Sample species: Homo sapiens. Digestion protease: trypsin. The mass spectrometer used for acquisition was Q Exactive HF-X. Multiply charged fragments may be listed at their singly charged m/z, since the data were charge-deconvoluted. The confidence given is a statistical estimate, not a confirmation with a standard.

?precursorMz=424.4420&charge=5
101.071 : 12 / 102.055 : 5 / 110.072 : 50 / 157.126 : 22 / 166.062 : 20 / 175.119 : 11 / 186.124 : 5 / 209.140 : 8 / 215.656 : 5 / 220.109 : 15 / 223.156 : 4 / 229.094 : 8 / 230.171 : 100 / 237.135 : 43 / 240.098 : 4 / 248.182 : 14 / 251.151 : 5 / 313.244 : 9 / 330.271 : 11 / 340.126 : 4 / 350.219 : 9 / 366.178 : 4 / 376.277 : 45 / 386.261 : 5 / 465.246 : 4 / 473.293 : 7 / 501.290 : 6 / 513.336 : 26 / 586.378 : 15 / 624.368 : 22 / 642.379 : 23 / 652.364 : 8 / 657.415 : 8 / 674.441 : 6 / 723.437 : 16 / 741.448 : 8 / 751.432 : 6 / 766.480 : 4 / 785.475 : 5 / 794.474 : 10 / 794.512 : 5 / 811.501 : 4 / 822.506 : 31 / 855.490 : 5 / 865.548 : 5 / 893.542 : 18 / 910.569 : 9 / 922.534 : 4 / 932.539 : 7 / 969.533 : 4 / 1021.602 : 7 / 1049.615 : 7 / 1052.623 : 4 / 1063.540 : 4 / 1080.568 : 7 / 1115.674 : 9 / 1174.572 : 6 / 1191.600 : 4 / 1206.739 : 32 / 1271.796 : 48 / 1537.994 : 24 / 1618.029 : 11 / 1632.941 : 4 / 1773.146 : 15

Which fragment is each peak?
101.071 immonium Q; 102.055 immonium E; 110.072 immonium H; 209.140 a2; 230.171 tag ion; 237.135 b2; 350.219 b3; 366.178 internal HLD; 376.277 y1; 465.246 b4; 513.336 y2; 586.378 internal LDK(+229.16); 624.368 y3-18; 642.379 y3; 657.415 internal LDK(+229.16)A; 723.437 y4-18; 741.448 y4; 794.512 a5; 822.506 b5; 855.490 y5; 865.548 a6; 893.542 b6; 969.533 y6; 1021.602 b7; 1080.568 y7-17

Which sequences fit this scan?
VHLDK(+229.16)AQQNNVEHK(+229.16)
Confidence: very strong, 99%